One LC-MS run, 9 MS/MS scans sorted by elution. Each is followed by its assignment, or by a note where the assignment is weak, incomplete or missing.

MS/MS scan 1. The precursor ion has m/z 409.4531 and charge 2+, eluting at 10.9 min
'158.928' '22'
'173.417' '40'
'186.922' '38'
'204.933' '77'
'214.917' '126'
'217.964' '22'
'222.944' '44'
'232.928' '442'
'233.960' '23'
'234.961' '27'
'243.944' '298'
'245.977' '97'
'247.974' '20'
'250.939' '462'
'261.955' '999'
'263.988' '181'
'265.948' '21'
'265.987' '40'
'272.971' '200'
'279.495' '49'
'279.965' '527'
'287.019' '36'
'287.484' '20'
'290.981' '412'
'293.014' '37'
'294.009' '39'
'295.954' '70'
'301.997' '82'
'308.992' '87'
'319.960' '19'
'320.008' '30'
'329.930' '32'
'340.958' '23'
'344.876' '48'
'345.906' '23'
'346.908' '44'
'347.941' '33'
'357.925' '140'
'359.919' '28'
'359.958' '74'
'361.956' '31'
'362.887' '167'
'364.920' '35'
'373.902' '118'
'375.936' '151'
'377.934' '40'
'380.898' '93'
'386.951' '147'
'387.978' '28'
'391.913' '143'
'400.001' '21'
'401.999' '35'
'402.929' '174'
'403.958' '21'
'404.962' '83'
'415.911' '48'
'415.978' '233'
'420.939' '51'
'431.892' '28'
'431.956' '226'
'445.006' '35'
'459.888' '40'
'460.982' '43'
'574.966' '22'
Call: unknown

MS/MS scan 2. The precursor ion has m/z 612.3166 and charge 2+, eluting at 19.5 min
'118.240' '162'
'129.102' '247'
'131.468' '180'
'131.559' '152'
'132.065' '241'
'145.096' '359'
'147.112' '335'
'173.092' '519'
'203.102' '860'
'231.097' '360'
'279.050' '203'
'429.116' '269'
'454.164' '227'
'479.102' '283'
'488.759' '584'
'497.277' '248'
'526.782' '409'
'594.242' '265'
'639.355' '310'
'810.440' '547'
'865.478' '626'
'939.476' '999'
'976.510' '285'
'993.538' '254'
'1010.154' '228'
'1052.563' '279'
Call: unassigned

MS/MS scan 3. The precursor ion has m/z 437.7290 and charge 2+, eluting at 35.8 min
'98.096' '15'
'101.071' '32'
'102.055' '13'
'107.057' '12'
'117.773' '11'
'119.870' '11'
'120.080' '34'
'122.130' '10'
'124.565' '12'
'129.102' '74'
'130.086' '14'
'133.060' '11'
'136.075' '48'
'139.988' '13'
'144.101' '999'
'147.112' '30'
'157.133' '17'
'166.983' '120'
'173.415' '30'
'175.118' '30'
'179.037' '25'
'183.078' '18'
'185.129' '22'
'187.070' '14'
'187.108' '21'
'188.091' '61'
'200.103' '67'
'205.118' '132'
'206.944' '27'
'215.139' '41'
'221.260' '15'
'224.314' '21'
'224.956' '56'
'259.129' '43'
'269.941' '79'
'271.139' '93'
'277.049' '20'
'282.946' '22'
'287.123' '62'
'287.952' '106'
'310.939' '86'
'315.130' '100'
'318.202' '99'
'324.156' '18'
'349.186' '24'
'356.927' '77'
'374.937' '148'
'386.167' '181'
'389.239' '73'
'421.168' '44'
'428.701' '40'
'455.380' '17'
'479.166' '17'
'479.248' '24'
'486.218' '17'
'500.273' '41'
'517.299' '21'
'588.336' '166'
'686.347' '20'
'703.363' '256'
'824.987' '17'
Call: no peptide assigned

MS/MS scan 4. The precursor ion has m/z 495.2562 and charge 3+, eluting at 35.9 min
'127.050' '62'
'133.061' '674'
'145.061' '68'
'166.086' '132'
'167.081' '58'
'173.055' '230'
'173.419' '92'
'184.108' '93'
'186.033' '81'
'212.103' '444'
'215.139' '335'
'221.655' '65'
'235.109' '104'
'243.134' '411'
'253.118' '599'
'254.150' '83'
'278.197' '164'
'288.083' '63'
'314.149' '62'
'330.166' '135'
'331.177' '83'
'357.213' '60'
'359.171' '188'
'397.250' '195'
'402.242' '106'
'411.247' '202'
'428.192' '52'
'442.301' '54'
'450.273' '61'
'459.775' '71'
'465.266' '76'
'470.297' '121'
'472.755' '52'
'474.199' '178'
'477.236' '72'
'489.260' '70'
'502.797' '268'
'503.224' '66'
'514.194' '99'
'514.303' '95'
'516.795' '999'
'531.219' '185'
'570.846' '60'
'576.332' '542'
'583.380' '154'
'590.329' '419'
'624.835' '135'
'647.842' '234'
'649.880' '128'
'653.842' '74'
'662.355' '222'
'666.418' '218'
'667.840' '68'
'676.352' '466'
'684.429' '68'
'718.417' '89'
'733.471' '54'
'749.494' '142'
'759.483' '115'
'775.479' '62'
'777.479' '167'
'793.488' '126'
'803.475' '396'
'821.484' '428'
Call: no confident match

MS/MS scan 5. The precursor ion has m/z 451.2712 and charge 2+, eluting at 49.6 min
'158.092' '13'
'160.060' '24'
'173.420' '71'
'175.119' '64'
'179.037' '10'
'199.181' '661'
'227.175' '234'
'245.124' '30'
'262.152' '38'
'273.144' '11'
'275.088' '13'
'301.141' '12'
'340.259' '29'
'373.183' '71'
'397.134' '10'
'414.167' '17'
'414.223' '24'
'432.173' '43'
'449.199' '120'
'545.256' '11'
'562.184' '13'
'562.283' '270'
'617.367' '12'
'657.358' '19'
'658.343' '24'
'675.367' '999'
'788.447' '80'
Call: unassigned

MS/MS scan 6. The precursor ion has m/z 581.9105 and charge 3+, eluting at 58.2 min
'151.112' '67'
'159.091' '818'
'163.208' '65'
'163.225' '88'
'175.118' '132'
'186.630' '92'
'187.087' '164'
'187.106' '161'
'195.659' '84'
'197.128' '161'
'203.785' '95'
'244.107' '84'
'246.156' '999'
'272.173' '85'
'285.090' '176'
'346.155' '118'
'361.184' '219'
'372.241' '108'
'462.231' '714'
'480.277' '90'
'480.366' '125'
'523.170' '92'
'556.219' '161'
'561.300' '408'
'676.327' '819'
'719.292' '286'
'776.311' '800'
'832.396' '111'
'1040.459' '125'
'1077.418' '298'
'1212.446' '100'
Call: unidentified

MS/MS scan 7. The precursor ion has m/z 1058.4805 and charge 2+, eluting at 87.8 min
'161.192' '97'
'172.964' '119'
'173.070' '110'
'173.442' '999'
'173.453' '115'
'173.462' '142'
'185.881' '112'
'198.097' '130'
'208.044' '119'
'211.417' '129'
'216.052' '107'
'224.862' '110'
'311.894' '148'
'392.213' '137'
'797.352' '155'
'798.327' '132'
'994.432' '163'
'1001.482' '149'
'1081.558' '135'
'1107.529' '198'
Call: unidentified

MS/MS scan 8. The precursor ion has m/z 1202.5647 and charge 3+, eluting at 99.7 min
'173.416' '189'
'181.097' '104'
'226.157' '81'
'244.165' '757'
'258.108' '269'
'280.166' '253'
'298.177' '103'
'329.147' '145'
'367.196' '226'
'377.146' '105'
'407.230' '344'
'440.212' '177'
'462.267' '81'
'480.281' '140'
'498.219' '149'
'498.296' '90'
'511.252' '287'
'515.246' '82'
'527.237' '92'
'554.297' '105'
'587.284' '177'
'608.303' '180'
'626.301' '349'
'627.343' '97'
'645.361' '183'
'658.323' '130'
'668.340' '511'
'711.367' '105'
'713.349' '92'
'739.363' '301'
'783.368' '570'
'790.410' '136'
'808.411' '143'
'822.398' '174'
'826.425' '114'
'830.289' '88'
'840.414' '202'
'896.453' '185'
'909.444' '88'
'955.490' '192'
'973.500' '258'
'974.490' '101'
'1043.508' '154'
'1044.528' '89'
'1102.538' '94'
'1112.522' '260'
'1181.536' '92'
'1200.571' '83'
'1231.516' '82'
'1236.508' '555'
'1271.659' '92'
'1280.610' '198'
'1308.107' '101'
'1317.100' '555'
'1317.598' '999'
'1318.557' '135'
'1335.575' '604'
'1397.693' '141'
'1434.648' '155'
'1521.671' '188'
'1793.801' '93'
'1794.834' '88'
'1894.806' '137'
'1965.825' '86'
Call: unassigned

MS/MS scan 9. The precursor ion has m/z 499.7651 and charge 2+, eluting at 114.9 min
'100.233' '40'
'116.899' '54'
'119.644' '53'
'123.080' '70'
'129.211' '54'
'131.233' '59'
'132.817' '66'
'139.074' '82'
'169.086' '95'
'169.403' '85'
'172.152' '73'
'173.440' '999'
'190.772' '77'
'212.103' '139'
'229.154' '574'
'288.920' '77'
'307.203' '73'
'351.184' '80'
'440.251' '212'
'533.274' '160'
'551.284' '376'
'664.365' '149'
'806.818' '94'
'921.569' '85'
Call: no reliable match

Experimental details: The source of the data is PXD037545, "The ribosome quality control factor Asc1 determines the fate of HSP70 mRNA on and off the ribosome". Material from Saccharomyces cerevisiae was analysed. Sample details: strain: BY4741; material: cell lysate; genotype: Asc1-3xFLAG tagged; treatment: heat shock 42°C; time: 1 h; medium: YPD; extract: anti-FLAG immunoprecipitation. For digestion, trypsin was used. Tandem mass spectra were obtained on Orbitrap Fusion.